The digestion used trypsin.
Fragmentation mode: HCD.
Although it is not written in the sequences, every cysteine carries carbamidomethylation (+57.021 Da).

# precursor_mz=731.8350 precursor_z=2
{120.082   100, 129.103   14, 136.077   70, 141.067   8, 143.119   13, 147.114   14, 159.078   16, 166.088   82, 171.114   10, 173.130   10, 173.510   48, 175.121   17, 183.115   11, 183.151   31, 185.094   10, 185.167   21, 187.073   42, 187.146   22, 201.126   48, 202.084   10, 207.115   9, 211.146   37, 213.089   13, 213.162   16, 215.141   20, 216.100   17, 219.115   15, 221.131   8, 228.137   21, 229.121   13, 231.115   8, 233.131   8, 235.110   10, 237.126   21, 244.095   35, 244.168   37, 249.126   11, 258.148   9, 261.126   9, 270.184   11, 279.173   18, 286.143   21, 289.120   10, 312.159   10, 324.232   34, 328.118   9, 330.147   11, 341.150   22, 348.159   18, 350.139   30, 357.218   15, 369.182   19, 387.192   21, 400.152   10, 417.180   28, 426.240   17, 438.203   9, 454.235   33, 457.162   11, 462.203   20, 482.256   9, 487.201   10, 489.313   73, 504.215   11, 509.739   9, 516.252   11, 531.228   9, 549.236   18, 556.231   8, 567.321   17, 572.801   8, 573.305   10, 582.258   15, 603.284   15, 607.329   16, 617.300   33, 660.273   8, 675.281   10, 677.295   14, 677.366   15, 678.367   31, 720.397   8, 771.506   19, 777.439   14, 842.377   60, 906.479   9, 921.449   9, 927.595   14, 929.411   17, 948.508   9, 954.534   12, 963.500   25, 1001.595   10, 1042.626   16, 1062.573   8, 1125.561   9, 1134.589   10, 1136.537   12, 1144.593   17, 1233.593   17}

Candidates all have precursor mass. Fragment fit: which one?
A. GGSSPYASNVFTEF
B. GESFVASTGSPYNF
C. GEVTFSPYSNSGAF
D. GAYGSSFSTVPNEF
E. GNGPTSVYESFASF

Select C (GEVTFSPYSNSGAF). How many b and y ions does each candidate match? 4 for A, 2 for B, 8 for C, 1 for D and 1 for E.

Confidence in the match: 0.99
Marked peaks:
120.082  imm. F
136.077  imm. Y
159.078  a2
166.088  y1
187.073  b2
216.100  SGA internal
219.115  y2-H2O
237.126  y2
258.148  a3
286.143  b3
289.120  SNS internal
330.147  NSGA internal
348.159  SPY internal
369.182  b4-H2O
387.192  b4
462.203  PYSN internal
516.252  b5-H2O
549.236  PYSNS internal
582.258  y6
603.284  b6-H2O
842.377  y8
929.411  y9